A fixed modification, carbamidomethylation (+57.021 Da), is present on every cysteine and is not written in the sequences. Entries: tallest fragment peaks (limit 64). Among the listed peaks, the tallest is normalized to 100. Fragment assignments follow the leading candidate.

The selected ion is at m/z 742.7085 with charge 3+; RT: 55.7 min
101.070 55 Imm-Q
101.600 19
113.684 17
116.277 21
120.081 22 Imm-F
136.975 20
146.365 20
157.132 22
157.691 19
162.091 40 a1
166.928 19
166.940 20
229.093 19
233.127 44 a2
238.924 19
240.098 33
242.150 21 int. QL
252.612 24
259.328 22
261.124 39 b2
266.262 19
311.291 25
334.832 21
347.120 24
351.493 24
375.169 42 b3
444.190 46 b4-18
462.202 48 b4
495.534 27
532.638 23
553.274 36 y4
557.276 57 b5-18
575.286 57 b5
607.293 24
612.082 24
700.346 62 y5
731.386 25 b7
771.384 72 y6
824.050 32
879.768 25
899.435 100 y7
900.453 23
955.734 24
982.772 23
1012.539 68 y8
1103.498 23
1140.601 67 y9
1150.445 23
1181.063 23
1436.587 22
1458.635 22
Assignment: (+42.01)-FANSLVGVQQQLQAFNTYR, 0.99
PTMs: acetylation on the N-terminus
Chemical formula: C100H152N28O30
Calculated mass: 2225.1229 Da
Mass error: -8.6 ppm
Intensity explained: 55%
Backbone bonds with an ion: 11 of 18
Protein match: Spectrin beta chain, non-erythrocytic 1 (SPTBN1, Q01082)
Protein's organism: Homo sapiens

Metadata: The sample material stems from Homo sapiens. The proteins had been digested by trypsin. Frag. method: HCD.